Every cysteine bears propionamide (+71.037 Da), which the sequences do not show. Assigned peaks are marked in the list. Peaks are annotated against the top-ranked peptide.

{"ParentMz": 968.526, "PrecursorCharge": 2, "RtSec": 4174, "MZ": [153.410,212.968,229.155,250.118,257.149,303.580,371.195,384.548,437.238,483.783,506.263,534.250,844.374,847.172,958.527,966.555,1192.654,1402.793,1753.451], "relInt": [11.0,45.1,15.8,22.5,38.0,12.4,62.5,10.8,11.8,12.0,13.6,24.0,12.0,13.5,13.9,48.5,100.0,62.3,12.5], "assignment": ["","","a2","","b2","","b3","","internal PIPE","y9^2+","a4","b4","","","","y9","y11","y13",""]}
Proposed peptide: LE[+14.0157]NYPIPEPGPNEVLLK - toss-up

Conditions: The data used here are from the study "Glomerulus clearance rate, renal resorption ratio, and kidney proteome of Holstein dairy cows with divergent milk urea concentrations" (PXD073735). The sample was sourced from Bos taurus. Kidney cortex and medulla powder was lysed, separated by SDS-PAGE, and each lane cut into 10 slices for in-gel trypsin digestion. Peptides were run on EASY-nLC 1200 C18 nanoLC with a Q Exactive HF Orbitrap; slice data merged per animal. Experimental condition: strain: German Holstein; material: kidney cortex and medulla; medium: total mixed ration, 15% crude protein. The enzyme used for digestion was trypsin. The experiment used Q Exactive HF as its mass spectrometer.